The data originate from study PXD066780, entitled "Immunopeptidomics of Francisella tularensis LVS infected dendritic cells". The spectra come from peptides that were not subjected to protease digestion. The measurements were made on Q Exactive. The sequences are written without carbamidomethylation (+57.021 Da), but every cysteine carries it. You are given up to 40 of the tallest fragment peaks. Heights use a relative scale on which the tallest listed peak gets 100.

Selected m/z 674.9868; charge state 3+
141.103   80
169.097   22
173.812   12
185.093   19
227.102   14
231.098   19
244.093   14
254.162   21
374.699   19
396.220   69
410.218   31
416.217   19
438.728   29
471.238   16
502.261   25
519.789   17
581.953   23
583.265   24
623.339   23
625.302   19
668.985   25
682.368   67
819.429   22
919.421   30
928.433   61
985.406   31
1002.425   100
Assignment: APPRPYHTTPNSHFGTEN (0.60)
Ions assigned: 141.103 is a2 | 169.097 is b2 | 231.098 is int(TE) | 244.093 is y2-H2O | 254.162 is int(PR) | 410.218 is b7 2+ | 502.261 is b9-H2O 2+ | 583.265 is int(PNSHF) | 668.985 is parent-H2O 3+ | 682.368 is b6 | 819.429 is b7 | 919.421 is y16-NH3 2+ | 985.406 is y9-NH3 | 1002.425 is y9